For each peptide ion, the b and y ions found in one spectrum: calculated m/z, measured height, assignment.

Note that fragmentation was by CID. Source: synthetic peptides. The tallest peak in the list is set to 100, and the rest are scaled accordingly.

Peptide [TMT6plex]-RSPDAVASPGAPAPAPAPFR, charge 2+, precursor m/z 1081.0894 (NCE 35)
386.271 , 5 <b1>
419.240 , 1 <y3>
473.303 , 2 <b2>
570.356 , 4 <b3>
587.330 , 7 <y5>
668.365 , 12 <b12^2>
685.383 , 57 <b4>
703.383 , 1 <y15^2>
738.902 , 3 <y16^2>
755.420 , 5 <y7>
756.420 , 4 <b5>
787.928 , 2 <b15^2>
855.489 , 2 <b6>
871.973 , 4 <b17^2>
923.510 , 7 <y9>
926.526 , 5 <b7>
994.034 , 7 <b19^2>
994.547 , 7 <y10>
1013.558 , 5 <b8>
1051.568 , 12 <y11>
1110.610 , 1 <b9>
1148.621 , 15 <y12>
1167.632 , 2 <b10>
1235.653 , 7 <y13>
1238.669 , 6 <b11>
1306.690 , 7 <y14>
1405.759 , 5 <y15>
1406.759 , 9 <b13>
1476.796 , 100 <y16>
1574.849 , 10 <b15>
1591.823 , 1 <y17>
1671.902 , 1 <b16>
1688.875 , 12 <y18>
1742.939 , 4 <b17>
1775.907 , 11 <y19>
1987.060 , 3 <b19>

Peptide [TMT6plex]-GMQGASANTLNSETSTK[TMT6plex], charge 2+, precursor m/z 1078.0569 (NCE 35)
376.276 , 44 <y1>
418.232 , 20 <b2>
477.323 , 33 <y2>
546.291 , 60 <b3>
554.806 , 1 <y8^2>
564.355 , 43 <y3>
603.312 , 40 <b4>
665.403 , 80 <y4>
674.349 , 71 <b5>
697.870 , 1 <y11^2>
761.381 , 64 <b6>
776.904 , 15 <y13^2>
794.446 , 25 <y5>
805.415 , 5 <y14^2>
832.418 , 41 <b7>
881.478 , 62 <y6>
934.965 , 3 <y16^2>
946.461 , 65 <b8>
995.521 , 100 <y7>
1047.509 , 91 <b9>
1108.605 , 40 <y8>
1160.593 , 49 <b10>
1209.652 , 54 <y9>
1274.636 , 59 <b11>
1323.695 , 52 <y10>
1361.668 , 22 <b12>
1394.732 , 37 <y11>
1481.765 , 56 <y12>
1490.711 , 46 <b13>
1552.802 , 16 <y13>
1591.758 , 26 <b14>
1609.823 , 46 <y14>
1678.790 , 10 <b15>
1737.882 , 10 <y15>
1779.838 , 13 <b16>
1868.922 , 3 <y16>

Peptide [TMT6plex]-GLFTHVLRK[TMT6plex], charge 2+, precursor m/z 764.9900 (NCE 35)
287.192 , 22 <b1>
372.768 , 6 <y4^2>
376.276 , 100 <y1>
393.229 , 6 <b5^2>
400.276 , 41 <b2>
441.298 , 4 <y5^2>
442.763 , 4 <b6^2>
491.822 , 6 <y6^2>
499.305 , 9 <b7^2>
532.377 , 13 <y2>
547.344 , 46 <b3>
565.356 , 15 <y7^2>
577.356 , 33 <b8^2>
621.898 , 13 <y8^2>
645.461 , 35 <y3>
648.392 , 69 <b4>
744.529 , 52 <y4>
785.451 , 30 <b5>
881.588 , 41 <y5>
884.519 , 41 <b6>
982.636 , 57 <y6>
997.603 , 24 <b7>
1129.704 , 52 <y7>
1153.704 , 72 <b8>
1242.788 , 9 <y8>

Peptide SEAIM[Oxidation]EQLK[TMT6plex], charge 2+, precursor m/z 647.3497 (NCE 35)
217.082 , 8 <b2>
288.119 , 25 <b3>
373.734 , 2 <y4^2>
376.276 , 100 <y1>
401.203 , 10 <b4>
447.252 , 20 <y5^2>
489.360 , 58 <y2>
503.794 , 26 <y6^2>
539.312 , 34 <y7^2>
548.238 , 12 <b5>
617.418 , 41 <y3>
677.281 , 11 <b6>
746.461 , 45 <y4>
805.340 , 17 <b7>
893.496 , 59 <y5>
918.424 , 37 <b8>
1006.580 , 6 <y6>
1077.618 , 2 <y7>

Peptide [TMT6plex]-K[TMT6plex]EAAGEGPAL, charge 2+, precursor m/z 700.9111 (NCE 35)
300.192 , 5 <y3>
357.213 , 5 <y4>
458.287 , 12 <b5^2>
522.808 , 72 <b6^2>
543.277 , 3 <y6>
551.319 , 45 <b7^2>
587.428 , 5 <b1>
599.845 , 36 <b8^2>
614.314 , 2 <y7>
635.364 , 100 <b9^2>
685.352 , 2 <y8>
716.471 , 6 <b2>
787.508 , 8 <b3>
858.545 , 13 <b4>
915.566 , 8 <b5>
1044.609 , 21 <b6>
1101.630 , 19 <b7>

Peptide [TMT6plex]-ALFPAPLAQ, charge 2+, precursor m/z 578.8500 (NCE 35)
218.114 , 9 <y2>
301.207 , 1 <b1>
414.291 , 15 <b2>
428.250 , 84 <y4>
499.287 , 4 <y5>
561.360 , 39 <b3>
596.340 , 23 <y6>
729.450 , 100 <b5>
743.409 , 4 <y7>
939.586 , 25 <b7>
1010.624 , 66 <b8>

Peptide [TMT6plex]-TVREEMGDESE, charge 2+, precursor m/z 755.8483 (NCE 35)
331.218 , 1 <b1>
422.740 , 6 <b5^2>
430.286 , 2 <b2>
488.260 , 2 <b6^2>
516.771 , 3 <b7^2>
574.284 , 100 <b8^2>
586.387 , 2 <b3>
638.806 , 26 <b9^2>
667.224 , 3 <y6>
682.322 , 13 <b10^2>
715.430 , 3 <b4>
844.473 , 3 <b5>
975.513 , 2 <b6>
1032.535 , 1 <b7>
1081.410 , 1 <y9>
1147.562 , 3 <b8>
1180.479 , 2 <y10>
1276.604 , 2 <b9>

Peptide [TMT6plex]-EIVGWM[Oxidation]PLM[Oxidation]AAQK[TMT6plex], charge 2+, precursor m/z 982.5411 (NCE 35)
359.213 , 50 <b1>
376.276 , 38 <y1>
472.297 , 75 <b2>
504.334 , 25 <y2>
571.365 , 100 <b3>
575.371 , 38 <y3>
628.387 , 75 <b4>
646.409 , 50 <y4>
697.362 , 25 <y10^2>
793.444 , 12 <y5>
814.466 , 50 <b5>
961.501 , 88 <b6>
1003.581 , 75 <y7>
1150.616 , 25 <y8>
1171.638 , 12 <b8>
1318.674 , 38 <b9>
1336.695 , 12 <y9>
1393.717 , 62 <y10>
1460.748 , 12 <b11>
1492.785 , 25 <y11>
1588.807 , 25 <b12>

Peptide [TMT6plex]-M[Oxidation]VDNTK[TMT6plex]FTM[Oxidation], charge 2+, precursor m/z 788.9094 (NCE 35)
377.206 , 11 <b1>
386.217 , 2 <y4^2>
414.169 , 2 <y3>
476.274 , 6 <b2>
493.763 , 1 <y6^2>
582.328 , 22 <b6^2>
591.301 , 86 <b3>
600.810 , 1 <y8^2>
655.863 , 43 <b7^2>
705.344 , 6 <b4>
706.386 , 71 <b8^2>
771.427 , 20 <y4>
806.392 , 3 <b5>
872.475 , 7 <y5>
986.518 , 100 <y6>
1101.545 , 15 <y7>
1163.649 , 3 <b6>
1200.613 , 15 <y8>
1310.718 , 2 <b7>

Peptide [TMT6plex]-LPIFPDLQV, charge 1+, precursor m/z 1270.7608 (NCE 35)
440.307 , 3 <b2>
553.391 , 27 <b3>
571.309 , 23 <y5>
700.460 , 74 <b4>
718.377 , 20 <y6>
797.512 , 1 <b5>
912.539 , 100 <b6>
928.514 , 76 <y8>
1025.623 , 32 <b7>
1153.682 , 45 <b8>

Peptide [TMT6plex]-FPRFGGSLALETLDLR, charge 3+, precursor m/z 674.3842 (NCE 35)
288.203 , 38 <y2>
377.239 , 3 <b1>
546.314 , 3 <b8^2>
581.832 , 6 <b9^2>
617.362 , 4 <y5>
638.374 , 7 <b10^2>
702.896 , 20 <b11^2>
746.404 , 3 <y6>
753.419 , 10 <b12^2>
809.961 , 4 <b13^2>
822.957 , 4 <y15^2>
859.488 , 3 <y7>
867.475 , 100 <b14^2>
924.017 , 3 <b15^2>
930.525 , 1 <y8>

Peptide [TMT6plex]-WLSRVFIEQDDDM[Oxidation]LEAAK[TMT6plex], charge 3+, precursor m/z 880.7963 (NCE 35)
376.276 , 29 <y1>
447.313 , 24 <y2>
518.350 , 35 <y3>
566.347 , 6 <b7^2>
616.366 , 6 <b3>
630.869 , 35 <b8^2>
647.393 , 29 <y4>
694.898 , 12 <b9^2>
752.411 , 53 <b10^2>
755.351 , 6 <y11^2>
760.477 , 24 <y5>
772.467 , 12 <b4>
809.925 , 100 <b11^2>
811.893 , 6 <y12^2>
867.438 , 82 <b12^2>
907.512 , 18 <y6>
940.956 , 18 <b13^2>
997.498 , 18 <b14^2>
1018.604 , 6 <b6>
1022.539 , 12 <y7>
1056.528 , 6 <y16^2>
1062.020 , 29 <b15^2>
1097.538 , 18 <b16^2>
1113.070 , 6 <y17^2>
1131.688 , 12 <b7>
1133.057 , 12 <b17^2>
1137.566 , 12 <y8>
1260.730 , 6 <b8>